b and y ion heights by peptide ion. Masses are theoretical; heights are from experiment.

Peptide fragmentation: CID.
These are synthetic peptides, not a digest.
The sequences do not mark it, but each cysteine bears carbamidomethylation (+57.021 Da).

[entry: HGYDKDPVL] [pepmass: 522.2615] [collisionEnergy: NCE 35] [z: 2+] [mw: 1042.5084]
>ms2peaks
195.088 = 70 = b2;
231.170 = 10 = y2;
328.223 = 110 = y3;
358.151 = 60 = b3;
407.180 = 100 = b7^2+;
443.250 = 490 = y4;
456.714 = 999 = b8^2+;
473.178 = 90 = b4;
571.345 = 30 = y5;
601.273 = 80 = b5;
686.372 = 50 = y6;
716.300 = 230 = b6;
849.435 = 80 = y7;
906.457 = 150 = y8;
912.421 = 20 = b8
$$$$

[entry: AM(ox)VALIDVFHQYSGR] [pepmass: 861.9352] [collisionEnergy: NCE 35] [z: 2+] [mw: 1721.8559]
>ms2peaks
318.148 = 166 = b3;
319.172 = 166 = y3;
389.185 = 166 = b4;
482.236 = 222 = y4;
497.249 = 166 = y8^2+;
502.269 = 333 = b5;
554.762 = 111 = y9^2+;
557.292 = 111 = b10^2+;
610.294 = 666 = y5;
611.304 = 222 = y10^2+;
615.353 = 55 = b6;
621.321 = 111 = b11^2+;
667.846 = 278 = y11^2+;
703.365 = 389 = y12^2+;
730.380 = 278 = b7;
746.369 = 222 = b13^2+;
747.353 = 777 = y6;
752.899 = 444 = y13^2+;
826.417 = 222 = y14^2+;
894.422 = 721 = y7;
976.517 = 111 = b9;
993.490 = 444 = y8;
1108.517 = 943 = y9;
1113.576 = 555 = b10;
1221.601 = 999 = y10;
1241.635 = 111 = b11;
1334.685 = 278 = y11;
1405.722 = 222 = y12;
1548.752 = 166 = b14
$$$$

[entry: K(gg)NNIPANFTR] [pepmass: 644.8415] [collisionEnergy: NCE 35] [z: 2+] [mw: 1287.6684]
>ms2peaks
276.167 = 20 = y2;
357.188 = 40 = b2;
423.235 = 40 = y3;
471.231 = 40 = b3;
523.773 = 10 = y9^2+;
537.278 = 30 = y4;
584.315 = 460 = b4;
608.315 = 30 = y5;
705.368 = 999 = y6;
752.405 = 20 = b6;
818.452 = 60 = y7;
866.448 = 20 = b7;
932.495 = 100 = y8;
1013.516 = 20 = b8;
1046.538 = 10 = y9;
1114.564 = 10 = b9
$$$$

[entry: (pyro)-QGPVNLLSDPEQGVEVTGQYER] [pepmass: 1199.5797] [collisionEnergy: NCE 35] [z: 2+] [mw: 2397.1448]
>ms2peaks
365.182 = 30 = b4;
467.225 = 110 = y3;
479.225 = 130 = b5;
592.309 = 989 = b6;
595.283 = 30 = y4;
633.310 = 60 = y11^2+;
652.305 = 320 = y5;
705.393 = 490 = b7;
746.357 = 140 = y13^2+;
753.353 = 699 = y6;
792.425 = 150 = b8;
803.871 = 30 = y14^2+;
847.387 = 20 = y15^2+;
852.421 = 280 = y7;
903.929 = 20 = y16^2+;
907.452 = 150 = b9;
960.471 = 100 = y17^2+;
981.464 = 799 = y8;
1004.505 = 40 = b10;
1017.492 = 529 = y18^2+;
1067.027 = 10 = y19^2+;
1080.532 = 60 = y9;
1115.553 = 110 = y20^2+;
1133.547 = 50 = b11;
1137.553 = 400 = y10;
1144.064 = 20 = y21^2+;
1261.606 = 80 = b12;
1265.612 = 180 = y11;
1318.627 = 90 = b13;
1394.655 = 30 = y12;
1417.696 = 310 = b14;
1491.707 = 999 = y13;
1546.738 = 80 = b15;
1606.734 = 320 = y14;
1645.807 = 200 = b16;
1693.766 = 380 = y15;
1746.854 = 50 = b17;
1806.850 = 90 = y16;
1919.935 = 20 = y17;
1931.935 = 20 = b19
$$$$